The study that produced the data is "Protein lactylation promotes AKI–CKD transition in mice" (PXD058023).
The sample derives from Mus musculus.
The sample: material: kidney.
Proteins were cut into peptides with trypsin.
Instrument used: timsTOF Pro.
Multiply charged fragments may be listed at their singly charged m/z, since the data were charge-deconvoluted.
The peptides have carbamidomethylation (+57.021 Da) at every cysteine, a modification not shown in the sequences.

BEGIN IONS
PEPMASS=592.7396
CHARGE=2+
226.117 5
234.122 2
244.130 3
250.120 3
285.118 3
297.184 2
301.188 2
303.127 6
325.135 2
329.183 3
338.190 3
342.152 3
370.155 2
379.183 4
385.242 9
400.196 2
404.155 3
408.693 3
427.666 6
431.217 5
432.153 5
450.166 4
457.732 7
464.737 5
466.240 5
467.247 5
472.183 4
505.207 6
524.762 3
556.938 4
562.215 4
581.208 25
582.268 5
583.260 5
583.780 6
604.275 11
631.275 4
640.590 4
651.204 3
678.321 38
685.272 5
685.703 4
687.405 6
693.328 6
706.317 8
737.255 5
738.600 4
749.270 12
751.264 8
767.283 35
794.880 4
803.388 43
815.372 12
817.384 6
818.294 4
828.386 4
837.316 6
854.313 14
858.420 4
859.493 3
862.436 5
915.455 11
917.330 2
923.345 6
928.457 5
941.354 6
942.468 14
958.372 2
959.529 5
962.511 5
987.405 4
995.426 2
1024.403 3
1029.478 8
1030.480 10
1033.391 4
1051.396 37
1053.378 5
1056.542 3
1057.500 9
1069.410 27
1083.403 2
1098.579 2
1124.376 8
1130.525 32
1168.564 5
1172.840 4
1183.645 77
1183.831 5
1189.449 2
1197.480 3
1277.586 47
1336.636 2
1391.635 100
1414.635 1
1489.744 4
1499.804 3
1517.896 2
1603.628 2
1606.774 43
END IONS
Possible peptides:
1. SNM[Oxidation]TMWSSQP, 98%
PTMs: oxidation on M3
Formula: C48H73N13O18S2
Error: +0.7 ppm
Backbone bonds with an ion: 6 of 9
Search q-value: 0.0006
Protein: Sushi domain-containing protein 2 (Susd2, Q9DBX3)
Species: Mus musculus
Observed mass: 1183.465 Da
Residues whose order the peaks leave open: S1-T4
Peak identities: 244.130 [y2] | 604.275 [y5] | 450.166 [b4] | 581.208 [b5] | 767.283 [b6] | 854.313 [b7] | 941.354 [b8] | 1069.410 [b9] | 226.117 [y2-H2O] | 285.118 [b3-CH4SO] | 432.153 [b4-H2O] | 749.270 [b6-H2O] | 923.345 [b8-H2O] | 1051.396 [b9-H2O]